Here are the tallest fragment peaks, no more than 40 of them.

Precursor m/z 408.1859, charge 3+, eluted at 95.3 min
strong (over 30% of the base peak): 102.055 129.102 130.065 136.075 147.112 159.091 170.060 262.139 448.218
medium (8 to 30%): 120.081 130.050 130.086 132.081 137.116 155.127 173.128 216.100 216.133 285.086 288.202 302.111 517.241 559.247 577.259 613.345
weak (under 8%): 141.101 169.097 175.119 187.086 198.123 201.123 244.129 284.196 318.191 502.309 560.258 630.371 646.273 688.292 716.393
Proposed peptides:
#1 SKWDEEWDK, 99%
PTMs: none
Share of listed intensity explained: 59%
Protein: Clathrin interactor 1 (CLINT1, Q14677)
Protein's organism: Homo sapiens
Measured neutral mass: 1221.536 Da
Residues the ladder does not order: S1-K2, W3-D4
Annotation:
ion	m/z
y1-H2O	129.102
Imm-W	159.091
Imm-E	102.055
y1	147.112
y2	262.139
y3	448.218
y1-NH3	130.086
y4-H2O	559.247
b2	216.133
b4	517.241
y4	577.259
y3-NH3²⁺	216.100
b2-H2O	198.123
y5-H2O	688.292
y2-H2O	244.129

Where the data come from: Species: Homo sapiens. Recorded for this sample: material: breast tumour tissue (FFPE) spiked with super-SILAC mix. Proteins were subjected to digestion with trypsin. Tandem mass spectra were obtained by HCD.